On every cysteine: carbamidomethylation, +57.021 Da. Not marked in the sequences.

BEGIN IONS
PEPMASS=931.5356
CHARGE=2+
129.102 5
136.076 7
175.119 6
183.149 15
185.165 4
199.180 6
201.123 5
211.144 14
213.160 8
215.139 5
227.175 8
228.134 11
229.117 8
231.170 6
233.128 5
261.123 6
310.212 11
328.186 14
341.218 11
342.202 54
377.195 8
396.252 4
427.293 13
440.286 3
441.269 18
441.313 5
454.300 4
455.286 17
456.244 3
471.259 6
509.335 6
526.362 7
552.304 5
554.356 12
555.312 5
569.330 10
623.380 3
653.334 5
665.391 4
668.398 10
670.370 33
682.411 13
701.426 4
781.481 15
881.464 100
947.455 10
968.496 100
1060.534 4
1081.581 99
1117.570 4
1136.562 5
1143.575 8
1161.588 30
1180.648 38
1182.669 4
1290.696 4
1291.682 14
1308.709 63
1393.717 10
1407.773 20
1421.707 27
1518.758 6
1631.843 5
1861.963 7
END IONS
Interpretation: LLDLVQVLSPNPPVMAR - very strong
PTMs: none; Formula: C84H144N22O23S; Share of listed intensity explained: 73%; Backbone bonds with an ion: 11 of 16; Source protein: Beta-galactosidase (NEMVEDRAFT_v1g161675, A7RQV8); Protein positions: 381-397; Taxon: Nematostella vectensis
Marked peaks: y1 at 175.119, internal LV-CO at 185.165, a2 at 199.180, internal LS at 201.123, internal LV at 213.160, b2 at 227.175, internal VQ at 228.134, internal LD at 229.117, internal DLV at 328.186, internal LVQ at 341.218, b3 at 342.202, y3 at 377.195, a4 at 427.293, internal LVQV at 440.286, internal LDLV at 441.269, b4 at 455.286, internal DLVQ at 456.244, a5 at 526.362, b5 at 554.356, b6-NH3 at 665.391, y6 at 670.370, b6 at 682.411, b7 at 781.481, y8 at 881.464, y9 at 968.496, y10 at 1081.581, y11 at 1180.648, y12-H2O at 1290.696, y12-NH3 at 1291.682, y12 at 1308.709, y13 at 1407.773

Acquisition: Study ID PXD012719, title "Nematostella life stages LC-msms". Source organism: Nematostella vectensis. The digestion used trypsin. Measurements were performed with Q Exactive as the instrument. These are deconvoluted peaks, so an ion of higher charge, the precursor included, can appear at its 1+ m/z.